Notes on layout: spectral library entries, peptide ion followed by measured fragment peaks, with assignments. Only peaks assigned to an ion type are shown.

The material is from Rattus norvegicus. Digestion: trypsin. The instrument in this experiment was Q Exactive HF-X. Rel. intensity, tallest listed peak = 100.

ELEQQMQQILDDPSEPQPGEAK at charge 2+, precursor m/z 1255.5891
215.140 -- 4 "a2"
218.150 -- 8 "y2"
225.120 -- 5 "b2-H2O"
226.120 -- 6 "internal-PQ"
240.100 -- 15 "internal-EQ-H2O"
243.130 -- 5 "b2"
258.110 -- 12 "internal-EQ"
353.180 -- 4 "internal-LEQ-H2O"
354.160 -- 8 "b3-H2O"
355.160 -- 13 "internal-EPQ"
371.190 -- 7 "internal-LEQ"
372.180 -- 4 "b3"
386.170 -- 6 "internal-EQQ"
404.210 -- 4 "y4"
482.230 -- 9 "b4-H2O"
483.260 -- 7 "y5-H2O"
500.240 -- 4 "b4"
501.270 -- 100 "y5"
516.220 -- 6 "internal-QQMQ"
539.250 -- 4 "internal-PSEPQ"
580.270 -- 5 "internal-PQPGEA"
610.290 -- 16 "b5-H2O"
628.300 -- 10 "b5"
726.380 -- 75 "y7"
741.320 -- 12 "b6-H2O"
759.330 -- 10 "b6"
837.410 -- 5 "y8-H2O"
855.420 -- 6 "y8"
869.390 -- 5 "b7-H2O"
870.370 -- 4 "b7-NH3"
887.400 -- 6 "b7"
997.440 -- 6 "b8-H2O"
1015.450 -- 8 "b8"
1021.500 -- 4 "y10-H2O"
1039.500 -- 63 "y10"
1110.530 -- 5 "b9-H2O"
1111.520 -- 5 "b9-NH3"
1128.530 -- 6 "b9"
1154.530 -- 14 "y11"
1269.560 -- 14 "y12"
1382.640 -- 23 "y13"
1495.730 -- 10 "y14"
1606.760 -- 5 "y15-NH3"
1623.790 -- 4 "y15"
1734.820 -- 4 "y16-NH3"
1751.850 -- 3 "y16"
1882.900 -- 4 "y17"
Certainty: 0.99